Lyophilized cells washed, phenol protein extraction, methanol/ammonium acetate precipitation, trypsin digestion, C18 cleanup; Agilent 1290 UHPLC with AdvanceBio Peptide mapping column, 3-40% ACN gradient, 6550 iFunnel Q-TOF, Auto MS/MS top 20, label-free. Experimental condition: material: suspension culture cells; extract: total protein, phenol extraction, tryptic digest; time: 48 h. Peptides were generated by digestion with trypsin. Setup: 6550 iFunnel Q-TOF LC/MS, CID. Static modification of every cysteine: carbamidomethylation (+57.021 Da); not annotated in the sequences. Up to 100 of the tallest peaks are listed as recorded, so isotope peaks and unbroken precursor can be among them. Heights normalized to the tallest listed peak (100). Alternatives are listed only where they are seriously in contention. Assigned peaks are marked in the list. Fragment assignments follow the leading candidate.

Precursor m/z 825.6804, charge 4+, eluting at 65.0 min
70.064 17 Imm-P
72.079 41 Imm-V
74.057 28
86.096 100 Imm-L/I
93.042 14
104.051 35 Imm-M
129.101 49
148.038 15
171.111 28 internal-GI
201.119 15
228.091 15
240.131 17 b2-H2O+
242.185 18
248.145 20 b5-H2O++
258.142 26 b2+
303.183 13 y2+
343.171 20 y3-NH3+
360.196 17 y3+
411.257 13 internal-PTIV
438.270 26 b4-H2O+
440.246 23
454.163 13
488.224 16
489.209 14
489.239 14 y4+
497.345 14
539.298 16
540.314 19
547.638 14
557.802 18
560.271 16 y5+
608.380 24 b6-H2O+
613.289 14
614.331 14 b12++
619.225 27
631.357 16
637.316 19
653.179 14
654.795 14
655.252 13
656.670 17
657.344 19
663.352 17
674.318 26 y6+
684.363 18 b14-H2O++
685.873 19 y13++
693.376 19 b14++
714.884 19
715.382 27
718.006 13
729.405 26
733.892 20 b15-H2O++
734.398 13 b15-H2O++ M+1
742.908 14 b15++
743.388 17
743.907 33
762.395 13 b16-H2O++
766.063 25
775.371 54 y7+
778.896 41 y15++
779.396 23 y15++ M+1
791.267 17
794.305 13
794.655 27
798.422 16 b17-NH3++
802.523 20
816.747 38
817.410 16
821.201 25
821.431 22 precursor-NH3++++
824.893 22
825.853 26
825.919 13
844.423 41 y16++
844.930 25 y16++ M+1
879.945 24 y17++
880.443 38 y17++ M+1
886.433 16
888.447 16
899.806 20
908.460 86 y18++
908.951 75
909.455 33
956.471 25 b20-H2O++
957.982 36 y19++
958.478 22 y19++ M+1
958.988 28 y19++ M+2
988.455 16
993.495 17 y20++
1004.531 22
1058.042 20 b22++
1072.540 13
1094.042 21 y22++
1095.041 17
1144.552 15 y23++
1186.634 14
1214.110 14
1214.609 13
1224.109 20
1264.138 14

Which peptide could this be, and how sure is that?
EKVVGIDLGTTNSAVGAMEGGKPTIVTNAEGQR
Probability: 0.98

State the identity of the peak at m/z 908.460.
mz=908.460; ion=y18++; description=the last 18 residues (GAMEGGKPTIVTNAEGQR), charge 2+